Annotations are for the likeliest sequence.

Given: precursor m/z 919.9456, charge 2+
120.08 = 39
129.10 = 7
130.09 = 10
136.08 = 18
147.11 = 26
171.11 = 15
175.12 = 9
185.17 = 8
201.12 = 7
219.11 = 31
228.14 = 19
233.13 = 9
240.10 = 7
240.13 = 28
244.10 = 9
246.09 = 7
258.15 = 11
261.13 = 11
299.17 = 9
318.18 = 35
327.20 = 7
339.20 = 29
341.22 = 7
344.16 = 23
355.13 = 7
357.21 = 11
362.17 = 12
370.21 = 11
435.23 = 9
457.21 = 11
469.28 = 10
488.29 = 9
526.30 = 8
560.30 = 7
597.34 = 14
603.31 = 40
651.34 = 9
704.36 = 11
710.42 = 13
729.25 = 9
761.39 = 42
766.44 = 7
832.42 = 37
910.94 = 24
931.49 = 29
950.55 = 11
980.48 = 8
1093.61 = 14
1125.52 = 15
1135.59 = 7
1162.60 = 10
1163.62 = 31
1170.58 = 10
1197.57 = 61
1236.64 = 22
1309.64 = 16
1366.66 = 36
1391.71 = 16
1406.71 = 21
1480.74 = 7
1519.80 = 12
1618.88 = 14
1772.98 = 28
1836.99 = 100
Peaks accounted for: y1-H2O = 129.10 | y1-NH3 = 130.09 | imm Y = 136.08 | y1 = 147.11 | b2-NH3 = 240.10 | a3 = 344.16 | b3-NH3 = 355.13 | b6-NH3 = 729.25 | y6 = 766.44 | precursor-H2O^2 = 910.94 | y8 = 950.55 | y9 = 1093.61
Shortlist:
1. QQDENME[Methyl]ALYETIIK, probability 0.40

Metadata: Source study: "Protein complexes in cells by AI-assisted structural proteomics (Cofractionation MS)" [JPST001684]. Species sampled: Bacillus subtilis subsp. subtilis str. 168. Enzyme used for proteolysis: trypsin. The instrument used was Q Exactive.